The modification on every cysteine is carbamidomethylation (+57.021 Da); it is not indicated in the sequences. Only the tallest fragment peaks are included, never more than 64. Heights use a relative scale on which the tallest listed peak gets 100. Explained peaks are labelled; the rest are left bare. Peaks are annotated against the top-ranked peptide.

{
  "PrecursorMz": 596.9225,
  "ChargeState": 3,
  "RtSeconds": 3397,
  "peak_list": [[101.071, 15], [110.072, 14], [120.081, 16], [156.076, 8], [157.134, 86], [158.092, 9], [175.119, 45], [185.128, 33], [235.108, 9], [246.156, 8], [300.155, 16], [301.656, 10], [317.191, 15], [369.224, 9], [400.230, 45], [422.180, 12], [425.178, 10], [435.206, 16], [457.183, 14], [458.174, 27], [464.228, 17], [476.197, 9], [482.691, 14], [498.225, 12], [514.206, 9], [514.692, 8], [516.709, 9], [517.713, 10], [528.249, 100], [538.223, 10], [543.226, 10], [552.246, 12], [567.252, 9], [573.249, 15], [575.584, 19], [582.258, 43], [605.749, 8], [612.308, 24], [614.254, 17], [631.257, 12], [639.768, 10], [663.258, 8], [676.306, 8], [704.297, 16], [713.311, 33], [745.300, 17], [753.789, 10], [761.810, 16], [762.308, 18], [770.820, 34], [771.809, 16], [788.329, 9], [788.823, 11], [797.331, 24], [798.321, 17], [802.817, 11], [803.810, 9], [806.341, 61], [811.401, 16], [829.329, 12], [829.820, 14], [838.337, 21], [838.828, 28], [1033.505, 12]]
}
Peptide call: none found

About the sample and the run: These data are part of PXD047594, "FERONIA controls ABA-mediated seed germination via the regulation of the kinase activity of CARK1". Organism: Arabidopsis thaliana. Sample details: material: immunoprecipitated protein; extract: immunoprecipitation, tryptic digest. Enzymatic digestion was performed using trypsin. MS/MS on Q Exactive HF, fragmentation by HCD.